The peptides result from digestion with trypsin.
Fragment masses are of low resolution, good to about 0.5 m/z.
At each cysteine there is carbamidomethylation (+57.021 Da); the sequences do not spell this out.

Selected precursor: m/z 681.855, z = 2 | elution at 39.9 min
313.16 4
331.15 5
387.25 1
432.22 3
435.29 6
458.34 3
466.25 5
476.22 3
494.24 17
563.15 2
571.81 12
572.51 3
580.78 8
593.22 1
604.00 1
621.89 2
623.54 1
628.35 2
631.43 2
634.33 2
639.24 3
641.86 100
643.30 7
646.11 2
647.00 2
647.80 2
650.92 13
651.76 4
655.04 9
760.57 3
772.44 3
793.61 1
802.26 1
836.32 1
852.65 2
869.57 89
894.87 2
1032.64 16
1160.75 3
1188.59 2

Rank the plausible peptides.
TTQYPEANALVR - firm

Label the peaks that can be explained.
869.57 → y8
494.24 → b4
1032.64 → y9
571.81 → y10-H2O^2+
580.78 → y10^2+
643.30 → y6
435.29 → y8^2+
331.15 → b3
466.25 → a4
313.16 → b3-H2O
476.22 → b4-H2O
572.51 → y5
772.44 → y7
458.34 → y4
631.43 → y11^2+
1188.59 → b11
387.25 → y3